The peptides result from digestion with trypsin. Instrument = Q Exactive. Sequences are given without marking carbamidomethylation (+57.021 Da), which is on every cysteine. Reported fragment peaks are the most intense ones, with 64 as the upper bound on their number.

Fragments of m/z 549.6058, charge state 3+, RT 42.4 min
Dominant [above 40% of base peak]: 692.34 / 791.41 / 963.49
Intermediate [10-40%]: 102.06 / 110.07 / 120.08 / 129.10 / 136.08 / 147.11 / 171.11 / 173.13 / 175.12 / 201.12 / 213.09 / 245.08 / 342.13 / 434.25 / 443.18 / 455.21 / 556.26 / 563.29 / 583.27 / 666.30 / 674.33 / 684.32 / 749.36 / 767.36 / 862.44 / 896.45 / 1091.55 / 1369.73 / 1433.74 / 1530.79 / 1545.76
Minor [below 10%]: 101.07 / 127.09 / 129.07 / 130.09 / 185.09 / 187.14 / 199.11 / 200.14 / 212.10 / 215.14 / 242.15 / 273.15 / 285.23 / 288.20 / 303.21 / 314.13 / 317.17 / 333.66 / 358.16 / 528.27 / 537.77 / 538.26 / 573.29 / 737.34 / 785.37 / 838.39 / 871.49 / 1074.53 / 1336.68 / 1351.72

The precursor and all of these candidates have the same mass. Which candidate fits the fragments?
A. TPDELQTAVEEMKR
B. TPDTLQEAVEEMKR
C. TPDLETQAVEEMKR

Result: A, TPDELQTAVEEMKR.

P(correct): 99%
Assigned peaks:
y1	175.12
y2	303.21
y3	434.25
y4	563.29
y5	692.34
y6	791.41
y7	862.44
y8	963.49
y9	1091.55
y13	1545.76
b2	199.11
b3	314.13
b4	443.18
b5	556.26
b6	684.32
b7	785.37
y4-H2O^2	273.15
y5-H2O	674.33
y9-NH3	1074.53
y9-NH3^2	537.77
b6-H2O	666.30
b7-H2O	767.36
b8-H2O	838.39
a2	171.11
a5	528.27
PD-CO internal	185.09
PD internal	213.09
LQ internal	242.15
DE internal	245.08
PDE internal	342.13
DEL internal	358.16
PDEL internal	455.21
PDELQ internal	583.27
immonium Q	101.07
immonium E	102.06